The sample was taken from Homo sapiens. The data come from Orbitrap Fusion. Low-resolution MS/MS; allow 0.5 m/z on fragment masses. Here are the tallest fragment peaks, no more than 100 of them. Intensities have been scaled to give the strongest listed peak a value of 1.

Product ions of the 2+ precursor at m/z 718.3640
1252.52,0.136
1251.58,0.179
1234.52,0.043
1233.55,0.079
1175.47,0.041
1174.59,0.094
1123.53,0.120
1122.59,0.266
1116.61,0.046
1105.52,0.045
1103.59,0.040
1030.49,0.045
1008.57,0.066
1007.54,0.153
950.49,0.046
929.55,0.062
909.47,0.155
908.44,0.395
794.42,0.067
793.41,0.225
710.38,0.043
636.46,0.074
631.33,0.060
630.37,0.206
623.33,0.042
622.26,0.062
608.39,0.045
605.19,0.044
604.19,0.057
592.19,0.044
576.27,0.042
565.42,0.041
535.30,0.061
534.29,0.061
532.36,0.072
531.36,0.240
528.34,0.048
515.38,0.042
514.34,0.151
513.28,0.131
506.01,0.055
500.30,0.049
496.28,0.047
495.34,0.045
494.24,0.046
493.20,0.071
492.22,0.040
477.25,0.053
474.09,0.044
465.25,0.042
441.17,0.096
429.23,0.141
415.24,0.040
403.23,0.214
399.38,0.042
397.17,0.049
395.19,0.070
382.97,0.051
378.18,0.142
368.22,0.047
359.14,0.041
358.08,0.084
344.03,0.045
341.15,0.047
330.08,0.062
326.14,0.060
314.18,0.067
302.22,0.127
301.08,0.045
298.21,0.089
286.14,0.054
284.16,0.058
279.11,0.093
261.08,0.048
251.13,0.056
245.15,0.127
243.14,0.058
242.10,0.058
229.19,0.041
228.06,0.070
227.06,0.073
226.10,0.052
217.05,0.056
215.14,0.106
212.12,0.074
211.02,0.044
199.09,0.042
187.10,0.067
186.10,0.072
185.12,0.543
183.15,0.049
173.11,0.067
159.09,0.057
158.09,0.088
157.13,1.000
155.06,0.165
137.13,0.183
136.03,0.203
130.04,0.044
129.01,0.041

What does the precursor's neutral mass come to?
Neutral mass = 2 × (m/z − 1.00728) = 1434.713 Da.

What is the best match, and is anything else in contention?
* ALEDVDYVQTFK[Label:13C(6)15N(2)] | 0.99

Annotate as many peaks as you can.
imm(Y) 136.03
y1 155.06
a2 157.13
b2 185.12
y2-H2O 284.16
a3 286.14
y2 302.22
b3 314.18
y3 403.23
b4 429.23
a5 500.30
y4-H2O 513.28
y4-NH3 514.34
y4-NH3 13C 515.38
b5 528.34
y4 531.36
y4 13C 532.36
y5 630.37
y5 13C 631.33
y6 793.41
y6 13C 794.42
y7 908.44
y7 13C 909.47
y8 1007.54
y8 13C 1008.57
y9-NH3 1105.52
b10-H2O 1116.61
y9 1122.59
y9 13C 1123.53
y10-H2O 1233.55
y10 1251.58
y10 13C 1252.52

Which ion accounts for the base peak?
The annotation at m/z 157.13 is a2, which stands for the first 2 residues (AL), charge 1+, minus CO.

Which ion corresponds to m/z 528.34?
m/z 528.34 is due to b5, that is, the first 5 residues (ALEDV), charge 1+.

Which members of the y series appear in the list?
y1, y2, y3, y4, y5, y6, y7, y8, y9 and y10.